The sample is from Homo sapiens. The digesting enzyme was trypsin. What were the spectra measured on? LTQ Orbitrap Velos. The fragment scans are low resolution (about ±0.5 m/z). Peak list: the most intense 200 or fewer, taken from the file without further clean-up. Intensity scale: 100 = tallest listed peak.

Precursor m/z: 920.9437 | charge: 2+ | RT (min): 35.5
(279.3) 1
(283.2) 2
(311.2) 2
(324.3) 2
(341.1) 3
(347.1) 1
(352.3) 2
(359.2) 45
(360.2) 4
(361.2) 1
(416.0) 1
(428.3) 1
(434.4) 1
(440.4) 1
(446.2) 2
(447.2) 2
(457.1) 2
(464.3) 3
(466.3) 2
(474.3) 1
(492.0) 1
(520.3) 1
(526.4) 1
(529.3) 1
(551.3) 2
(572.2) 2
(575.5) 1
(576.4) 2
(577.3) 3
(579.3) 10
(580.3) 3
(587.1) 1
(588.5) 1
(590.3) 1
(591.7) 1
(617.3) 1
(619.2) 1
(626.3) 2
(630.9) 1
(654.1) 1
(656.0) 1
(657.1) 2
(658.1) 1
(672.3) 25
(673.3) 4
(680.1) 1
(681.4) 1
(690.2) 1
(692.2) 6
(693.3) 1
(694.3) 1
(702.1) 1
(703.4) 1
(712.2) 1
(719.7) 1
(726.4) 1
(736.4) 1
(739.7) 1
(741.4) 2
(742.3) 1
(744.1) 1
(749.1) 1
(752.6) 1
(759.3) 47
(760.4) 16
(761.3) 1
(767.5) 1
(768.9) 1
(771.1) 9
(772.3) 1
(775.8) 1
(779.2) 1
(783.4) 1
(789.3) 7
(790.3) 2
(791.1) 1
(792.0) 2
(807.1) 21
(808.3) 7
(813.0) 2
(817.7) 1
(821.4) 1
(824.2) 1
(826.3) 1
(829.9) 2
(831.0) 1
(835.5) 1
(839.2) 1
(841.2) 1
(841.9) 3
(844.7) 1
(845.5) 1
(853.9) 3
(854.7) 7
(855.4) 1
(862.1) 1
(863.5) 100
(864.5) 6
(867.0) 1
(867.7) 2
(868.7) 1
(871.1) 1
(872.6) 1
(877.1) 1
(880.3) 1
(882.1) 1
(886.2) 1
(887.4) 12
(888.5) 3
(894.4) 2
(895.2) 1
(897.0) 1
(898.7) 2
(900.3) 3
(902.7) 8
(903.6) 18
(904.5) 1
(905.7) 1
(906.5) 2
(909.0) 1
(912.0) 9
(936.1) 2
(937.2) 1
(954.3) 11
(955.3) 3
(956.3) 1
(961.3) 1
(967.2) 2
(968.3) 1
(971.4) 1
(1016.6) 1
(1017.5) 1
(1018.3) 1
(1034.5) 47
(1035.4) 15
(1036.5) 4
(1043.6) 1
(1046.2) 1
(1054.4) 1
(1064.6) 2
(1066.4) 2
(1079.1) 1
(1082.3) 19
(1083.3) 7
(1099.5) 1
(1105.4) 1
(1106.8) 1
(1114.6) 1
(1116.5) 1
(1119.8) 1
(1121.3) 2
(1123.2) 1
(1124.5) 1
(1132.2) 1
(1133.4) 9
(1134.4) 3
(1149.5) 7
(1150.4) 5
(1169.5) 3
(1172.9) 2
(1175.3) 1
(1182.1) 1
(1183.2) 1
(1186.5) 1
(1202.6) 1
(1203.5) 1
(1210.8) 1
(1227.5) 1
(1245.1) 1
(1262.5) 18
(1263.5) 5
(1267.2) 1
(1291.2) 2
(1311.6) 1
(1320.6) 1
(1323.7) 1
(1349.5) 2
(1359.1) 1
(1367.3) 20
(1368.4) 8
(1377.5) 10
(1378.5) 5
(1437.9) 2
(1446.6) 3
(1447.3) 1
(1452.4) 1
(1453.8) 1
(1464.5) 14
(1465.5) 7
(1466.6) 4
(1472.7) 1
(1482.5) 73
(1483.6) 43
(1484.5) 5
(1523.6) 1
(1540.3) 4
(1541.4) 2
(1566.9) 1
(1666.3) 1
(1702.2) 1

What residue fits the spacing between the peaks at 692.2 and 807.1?
They sit 114.9 apart, and that matches aspartate (D) (residue mass 115.0).

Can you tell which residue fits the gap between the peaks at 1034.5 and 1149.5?
Difference 115.0, in line with aspartate (D) (residue mass 115.0).

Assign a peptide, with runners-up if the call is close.
#1 DGKYDLDFKSPTDPSR (99%)

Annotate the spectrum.
359.2 [y3], 672.3 [y6], 759.3 [y7], 887.4 [y8], 1034.5 [y9], 1149.5 [y10], 1262.5 [y11], 1377.5 [y12], 771.1 [y13++], 863.5 [y15++], 464.3 [b4], 579.3 [b5], 692.2 [b6], 807.1 [b7], 954.3 [b8], 1082.3 [b9], 1169.5 [b10], 1367.3 [b12], 1482.5 [b13], 341.1 [y3-H2O], 741.4 [y7-H2O], 447.2 [b4-NH3], 789.3 [b7-H2O], 1349.5 [b12-H2O], 1464.5 [b13-H2O], 912.0 [precursor-H2O++], 360.2 [y3 M+1], 580.3 [b5 M+1], 673.3 [y6 M+1], 693.3 [b6 M+1], 742.3 [y7-H2O M+1], 760.4 [y7 M+1], 808.3 [b7 M+1], 888.5 [y8 M+1], 955.3 [b8 M+1], 1035.4 [y9 M+1], 1083.3 [b9 M+1], 1150.4 [y10 M+1], 1263.5 [y11 M+1], 1368.4 [b12 M+1], 1378.5 [y12 M+1], 1483.6 [b13 M+1]